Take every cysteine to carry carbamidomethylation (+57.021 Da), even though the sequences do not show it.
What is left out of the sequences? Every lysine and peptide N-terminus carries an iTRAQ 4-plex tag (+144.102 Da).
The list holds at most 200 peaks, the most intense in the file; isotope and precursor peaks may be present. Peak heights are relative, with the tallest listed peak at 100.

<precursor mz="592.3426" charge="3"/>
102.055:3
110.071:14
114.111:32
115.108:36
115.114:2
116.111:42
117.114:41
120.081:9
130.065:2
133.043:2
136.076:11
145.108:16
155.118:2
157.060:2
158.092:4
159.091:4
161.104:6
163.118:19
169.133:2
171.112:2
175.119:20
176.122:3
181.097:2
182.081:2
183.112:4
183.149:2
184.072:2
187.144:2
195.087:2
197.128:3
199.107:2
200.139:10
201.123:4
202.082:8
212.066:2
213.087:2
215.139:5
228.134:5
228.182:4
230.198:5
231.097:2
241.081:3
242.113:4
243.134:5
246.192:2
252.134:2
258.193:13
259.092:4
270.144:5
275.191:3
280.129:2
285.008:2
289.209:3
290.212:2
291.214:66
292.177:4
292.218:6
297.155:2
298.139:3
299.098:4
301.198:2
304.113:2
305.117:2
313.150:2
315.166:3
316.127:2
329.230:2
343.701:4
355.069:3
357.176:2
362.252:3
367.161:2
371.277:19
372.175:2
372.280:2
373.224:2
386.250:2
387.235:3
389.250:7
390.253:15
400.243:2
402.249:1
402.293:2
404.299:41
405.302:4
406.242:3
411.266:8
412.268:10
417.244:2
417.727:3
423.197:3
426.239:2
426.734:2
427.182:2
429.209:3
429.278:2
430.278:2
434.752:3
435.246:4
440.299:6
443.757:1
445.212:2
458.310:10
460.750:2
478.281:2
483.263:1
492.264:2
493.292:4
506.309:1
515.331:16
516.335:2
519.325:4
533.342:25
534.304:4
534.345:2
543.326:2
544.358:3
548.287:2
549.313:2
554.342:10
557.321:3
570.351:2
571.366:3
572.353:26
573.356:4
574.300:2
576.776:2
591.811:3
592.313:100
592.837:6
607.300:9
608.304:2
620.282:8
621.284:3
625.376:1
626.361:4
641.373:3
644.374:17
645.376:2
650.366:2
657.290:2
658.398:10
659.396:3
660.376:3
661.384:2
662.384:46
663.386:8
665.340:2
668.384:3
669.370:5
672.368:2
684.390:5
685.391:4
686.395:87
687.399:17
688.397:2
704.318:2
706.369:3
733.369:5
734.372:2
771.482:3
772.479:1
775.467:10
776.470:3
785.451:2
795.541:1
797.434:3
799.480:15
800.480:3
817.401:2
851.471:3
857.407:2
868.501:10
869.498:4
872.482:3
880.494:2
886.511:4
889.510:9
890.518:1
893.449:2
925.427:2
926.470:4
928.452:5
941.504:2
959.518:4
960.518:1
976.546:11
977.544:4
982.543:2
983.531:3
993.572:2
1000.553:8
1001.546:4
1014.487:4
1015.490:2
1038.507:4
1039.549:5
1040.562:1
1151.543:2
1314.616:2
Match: IISNNLSNIEELK
Probability correct: 0.99
Modifications: only the fixed ones | Mass error: -1.1 ppm | Backbone bonds with an ion: 12 of 12 | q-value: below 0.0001 | Protein: Pyruvate dehydrogenase E1 component subunit alpha, testis-specific form, mitochondrial (Pdha2, P35487) | Observed mass: 1774.006 Da | Order not fixed by the main ion series: none
Ions assigned: 102.06 E immonium; 114.11 tag reporter; 115.11 tag reporter; 115.11 tag reporter; 116.11 tag reporter; 117.11 tag reporter; 145.11 tag ion; 183.11 internal IS-18; 184.07 internal SN-18; 200.14 internal NL-28; 201.12 internal IS; 202.08 internal SN; 215.14 internal IE-28; 228.13 internal NL; 230.20 a1; 231.10 internal EE-28; 241.08 internal EE-18; 243.13 internal IE; 258.19 b1; 259.09 internal EE; 291.21 y1; 292.22 y1 13C; 297.16 internal ISN-18; 315.17 internal ISN; 316.13 internal SNN; 357.18 internal NIE; 371.28 b2; 372.18 internal IEE; 372.28 b2 13C; 404.30 y2; 405.30 y2 13C; 429.21 internal ISNN; 440.30 b3-18; 458.31 b3; 515.33 y3-18; 516.34 y3-18 13C; 533.34 y3; 534.35 y3 13C; 544.36 a4; 554.34 b4-18; 572.35 b4; 573.36 b4 13C; 644.37 y4-18; 645.38 y4-18 13C; 658.40 a5; 659.40 a5 13C; 662.38 y4; 663.39 y4 13C; 668.38 b5-18; 669.37 b5-17; 686.40 b5; 687.40 b5 13C; 688.40 b5 13C2; 771.48 a6; 772.48 a6 13C; 775.47 y5; 776.47 y5 13C; 799.48 b6; 800.48 b6 13C; 868.50 b7-18; 869.50 b7-18 13C; 872.48 y6-17; 886.51 b7; 889.51 y6; 890.52 y6 13C; 959.52 y7-17; 960.52 y7-17 13C; 976.55 y7; 977.54 y7 13C; 982.54 b8-18; 983.53 b8-17; 1000.55 b8

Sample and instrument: Origin (species): Mus musculus. Sample conditions: material: sperm; itraq mix: Cmtm4 knockout and wild type. Proteolytic enzyme: trypsin. The instrument used was Q Exactive.